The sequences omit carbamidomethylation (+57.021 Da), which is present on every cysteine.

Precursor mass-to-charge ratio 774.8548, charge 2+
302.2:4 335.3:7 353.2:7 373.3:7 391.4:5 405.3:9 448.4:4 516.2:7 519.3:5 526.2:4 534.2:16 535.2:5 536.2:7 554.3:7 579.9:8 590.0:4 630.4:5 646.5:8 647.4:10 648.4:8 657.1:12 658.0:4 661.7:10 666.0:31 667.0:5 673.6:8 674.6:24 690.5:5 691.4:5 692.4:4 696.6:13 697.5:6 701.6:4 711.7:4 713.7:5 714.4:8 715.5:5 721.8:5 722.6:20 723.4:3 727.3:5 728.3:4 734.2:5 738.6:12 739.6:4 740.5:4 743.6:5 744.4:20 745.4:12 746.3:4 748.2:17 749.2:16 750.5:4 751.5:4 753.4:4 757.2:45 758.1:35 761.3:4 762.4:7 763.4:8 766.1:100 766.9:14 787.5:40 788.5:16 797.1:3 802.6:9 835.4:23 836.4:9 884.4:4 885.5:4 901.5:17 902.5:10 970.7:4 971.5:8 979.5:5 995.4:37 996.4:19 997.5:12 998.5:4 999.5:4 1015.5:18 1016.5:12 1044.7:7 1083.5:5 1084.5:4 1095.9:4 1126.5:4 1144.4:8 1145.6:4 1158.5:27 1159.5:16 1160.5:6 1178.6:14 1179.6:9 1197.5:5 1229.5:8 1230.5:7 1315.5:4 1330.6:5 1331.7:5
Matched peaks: y4+ 405.3 | y5+ +E 534.2 | y6+ +I 647.4 | y7+ +T 748.2 | y8+ +S 835.4 | y9+ +C 995.4 | y10+ +Y 1158.5 | y10++ 579.9 | y11+ +A 1229.5 | y12+ +T 1330.6 | y12++ 666.0 | b5+ 554.3 | b6+ +C 714.4 | b9+ +STI 1015.5 | b10+ +E 1144.4 | b12+ +GN 1315.5 | y5-H2O+ 516.2 | b3-H2O+ 302.2 | b5-H2O+ 536.2 | b8-H2O+ 884.4 | b10-H2O+ 1126.5 | a5+ 526.2 | p-H2O++ 766.1 | y5+ M+1 535.2 | y8+ M+1 836.4 | y9+ M+1 996.4 | b9+ M+1 1016.5 | b10+ M+1 1145.6 | y10+ M+1 1159.5 | y11+ M+1 1230.5 | y12+ M+1 1331.7
Top candidate: FATAYCSTIEGNSK
Match confidence: confident
Precursor error: +1.6 ppm | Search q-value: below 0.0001 | Observed mass: 1547.695 Da

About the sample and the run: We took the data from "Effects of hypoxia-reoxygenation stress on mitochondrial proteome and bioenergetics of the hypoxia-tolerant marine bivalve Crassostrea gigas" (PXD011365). Sampled organism(s): Magallana gigas. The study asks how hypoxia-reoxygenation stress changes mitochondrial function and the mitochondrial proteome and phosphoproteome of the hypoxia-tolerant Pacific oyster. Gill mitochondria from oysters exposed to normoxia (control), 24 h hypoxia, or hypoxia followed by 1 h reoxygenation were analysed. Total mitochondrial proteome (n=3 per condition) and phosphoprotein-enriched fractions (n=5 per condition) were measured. The sample: material: gill mitochondria; extract: phosphoprotein-enriched mitochondrial proteins. The peptides come from proteins digested with trypsin. The spectra were recorded with CID fragmentation. Fragment masses are of low resolution, good to about 0.5 m/z.